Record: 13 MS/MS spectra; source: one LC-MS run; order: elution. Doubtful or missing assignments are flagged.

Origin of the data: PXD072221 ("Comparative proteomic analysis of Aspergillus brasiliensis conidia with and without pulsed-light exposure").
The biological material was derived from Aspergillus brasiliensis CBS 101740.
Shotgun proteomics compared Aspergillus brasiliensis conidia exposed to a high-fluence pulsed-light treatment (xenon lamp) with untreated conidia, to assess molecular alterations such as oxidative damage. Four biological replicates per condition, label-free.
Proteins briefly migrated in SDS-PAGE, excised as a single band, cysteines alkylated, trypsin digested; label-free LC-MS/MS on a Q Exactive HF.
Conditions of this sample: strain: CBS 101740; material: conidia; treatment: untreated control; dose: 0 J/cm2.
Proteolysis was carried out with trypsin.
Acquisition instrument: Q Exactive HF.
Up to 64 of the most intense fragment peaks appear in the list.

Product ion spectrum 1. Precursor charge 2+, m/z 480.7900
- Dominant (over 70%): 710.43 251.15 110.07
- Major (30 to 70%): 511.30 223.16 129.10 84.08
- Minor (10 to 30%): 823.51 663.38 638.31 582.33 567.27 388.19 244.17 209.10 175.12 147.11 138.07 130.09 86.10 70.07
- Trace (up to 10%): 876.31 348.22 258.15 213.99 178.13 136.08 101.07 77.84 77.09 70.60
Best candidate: HLKAPPAAR - fairly confident, 95%
Assigned peaks:
* 175.12 = y1
* 511.30 = y5
* 582.33 = y6
* 710.43 = y7
* 823.51 = y8
* 251.15 = b2
* 223.16 = a2
* 70.07 = P immonium
* 84.08 = K-NH3 immonium
* 86.10 = L/I immonium
* 110.07 = H immonium

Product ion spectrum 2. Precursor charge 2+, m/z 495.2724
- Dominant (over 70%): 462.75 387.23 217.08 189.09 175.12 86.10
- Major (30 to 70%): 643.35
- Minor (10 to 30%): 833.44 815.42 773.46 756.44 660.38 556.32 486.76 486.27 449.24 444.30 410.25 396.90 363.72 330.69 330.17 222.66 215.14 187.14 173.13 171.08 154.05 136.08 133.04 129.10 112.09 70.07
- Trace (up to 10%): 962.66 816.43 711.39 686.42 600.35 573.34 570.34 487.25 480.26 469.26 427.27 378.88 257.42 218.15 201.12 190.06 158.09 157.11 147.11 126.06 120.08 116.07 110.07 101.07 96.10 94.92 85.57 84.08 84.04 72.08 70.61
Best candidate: SEISELRR - leaning, 75%; something unlisted - doubtful, 25%
Assigned peaks:
* 175.12 = y1
* 444.30 = y3
* 573.34 = y4
* 660.38 = y5
* 330.69 = y5++
* 773.46 = y6
* 387.23 = y6++
* 217.08 = b2
* 330.17 = b3
* 815.42 = b7
* 157.11 = y1-H2O
* 158.09 = y1-NH3
* 427.27 = y3-NH3
* 556.32 = y4-NH3
* 643.35 = y5-NH3
* 756.44 = y6-NH3
* 189.09 = a2
* 486.27 = p-H2O++
* 486.76 = p-NH3++
* 173.13 = internal IS-CO
* 201.12 = internal IS
* 84.04 = E-H2O immonium
* 86.10 = L/I immonium
* 112.09 = R-NH3 immonium

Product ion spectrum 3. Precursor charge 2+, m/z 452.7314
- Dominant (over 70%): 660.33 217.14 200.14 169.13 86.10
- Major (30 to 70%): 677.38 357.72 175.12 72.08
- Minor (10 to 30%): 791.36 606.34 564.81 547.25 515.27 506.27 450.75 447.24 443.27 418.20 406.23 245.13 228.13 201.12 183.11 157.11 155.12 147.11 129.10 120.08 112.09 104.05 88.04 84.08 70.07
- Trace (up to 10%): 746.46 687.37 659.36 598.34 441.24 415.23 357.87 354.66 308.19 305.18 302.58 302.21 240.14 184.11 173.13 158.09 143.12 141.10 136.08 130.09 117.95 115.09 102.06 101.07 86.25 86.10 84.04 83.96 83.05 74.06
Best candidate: LMLENER - fairly confident, 85%; something unlisted - doubtful, 15%
Assigned peaks:
* 175.12 = y1
* 418.20 = y3
* 547.25 = y4
* 660.33 = y5
* 791.36 = y6
* 245.13 = b2
* 157.11 = y1-H2O
* 158.09 = y1-NH3
* 217.14 = a2
* 84.04 = E-H2O immonium
* 86.10 = L/I immonium
* 102.06 = E immonium
* 104.05 = M immonium
* 112.09 = R-NH3 immonium

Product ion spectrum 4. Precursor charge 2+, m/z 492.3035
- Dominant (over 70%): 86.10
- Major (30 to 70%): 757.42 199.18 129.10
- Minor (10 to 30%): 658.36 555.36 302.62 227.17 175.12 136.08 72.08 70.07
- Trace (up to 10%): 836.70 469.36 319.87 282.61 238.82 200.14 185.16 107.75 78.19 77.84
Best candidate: unassigned

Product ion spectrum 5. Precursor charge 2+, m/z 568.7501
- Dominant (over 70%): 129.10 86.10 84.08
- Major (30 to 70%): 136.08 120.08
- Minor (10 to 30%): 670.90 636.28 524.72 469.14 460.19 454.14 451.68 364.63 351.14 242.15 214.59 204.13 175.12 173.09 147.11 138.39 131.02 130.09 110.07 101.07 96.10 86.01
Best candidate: none found

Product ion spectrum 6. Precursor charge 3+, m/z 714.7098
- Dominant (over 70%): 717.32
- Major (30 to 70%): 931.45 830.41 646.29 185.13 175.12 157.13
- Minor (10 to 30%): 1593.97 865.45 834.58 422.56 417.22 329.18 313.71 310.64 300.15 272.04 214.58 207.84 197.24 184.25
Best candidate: no confident match

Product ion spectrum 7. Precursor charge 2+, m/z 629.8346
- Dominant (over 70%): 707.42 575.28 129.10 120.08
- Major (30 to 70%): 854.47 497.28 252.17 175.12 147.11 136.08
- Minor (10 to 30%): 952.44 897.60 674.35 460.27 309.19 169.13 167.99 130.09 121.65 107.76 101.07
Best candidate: none found

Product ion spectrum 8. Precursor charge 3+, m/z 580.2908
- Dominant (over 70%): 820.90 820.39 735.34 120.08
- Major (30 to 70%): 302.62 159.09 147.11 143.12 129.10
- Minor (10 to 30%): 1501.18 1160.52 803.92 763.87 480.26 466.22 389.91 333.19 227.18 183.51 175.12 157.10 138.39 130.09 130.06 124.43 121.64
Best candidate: unidentified

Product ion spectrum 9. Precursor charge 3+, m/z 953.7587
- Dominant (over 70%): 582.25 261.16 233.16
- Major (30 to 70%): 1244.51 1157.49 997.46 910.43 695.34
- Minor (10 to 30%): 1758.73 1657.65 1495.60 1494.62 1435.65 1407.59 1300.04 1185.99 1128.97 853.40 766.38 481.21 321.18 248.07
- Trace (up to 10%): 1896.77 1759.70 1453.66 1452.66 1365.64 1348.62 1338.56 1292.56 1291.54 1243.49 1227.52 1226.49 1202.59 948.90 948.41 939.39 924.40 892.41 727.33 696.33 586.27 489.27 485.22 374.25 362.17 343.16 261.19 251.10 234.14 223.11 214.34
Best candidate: none found

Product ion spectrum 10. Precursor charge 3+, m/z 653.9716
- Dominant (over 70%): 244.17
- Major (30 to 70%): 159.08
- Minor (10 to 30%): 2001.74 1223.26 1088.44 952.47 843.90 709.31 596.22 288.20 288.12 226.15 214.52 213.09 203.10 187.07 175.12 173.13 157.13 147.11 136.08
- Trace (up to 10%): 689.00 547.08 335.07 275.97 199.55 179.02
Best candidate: DATEEFAMLHDDEVIPK - fairly confident, 90%
Assigned peaks:
* 147.11 = y1
* 244.17 = y2
* 952.47 = y8
* 187.07 = b2
* 288.12 = b3
* 226.15 = y2-H2O
* 159.08 = a2

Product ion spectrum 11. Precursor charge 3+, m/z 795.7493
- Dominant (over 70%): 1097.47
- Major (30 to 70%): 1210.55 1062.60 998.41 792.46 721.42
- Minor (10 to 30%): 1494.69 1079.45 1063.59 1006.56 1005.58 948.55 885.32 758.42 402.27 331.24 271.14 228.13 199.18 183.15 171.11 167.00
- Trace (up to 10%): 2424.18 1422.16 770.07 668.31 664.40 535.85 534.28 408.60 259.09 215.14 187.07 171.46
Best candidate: not identified

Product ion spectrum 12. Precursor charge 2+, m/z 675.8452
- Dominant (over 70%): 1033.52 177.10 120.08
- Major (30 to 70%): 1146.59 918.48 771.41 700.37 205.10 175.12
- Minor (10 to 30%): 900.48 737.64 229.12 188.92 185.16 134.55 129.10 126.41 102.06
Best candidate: no confident match

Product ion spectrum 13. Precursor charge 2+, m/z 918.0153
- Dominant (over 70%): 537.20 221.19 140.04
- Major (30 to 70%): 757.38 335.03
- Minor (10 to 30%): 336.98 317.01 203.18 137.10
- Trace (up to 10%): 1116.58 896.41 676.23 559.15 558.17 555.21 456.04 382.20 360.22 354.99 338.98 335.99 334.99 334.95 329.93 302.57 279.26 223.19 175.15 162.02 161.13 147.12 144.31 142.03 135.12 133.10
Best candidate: unidentified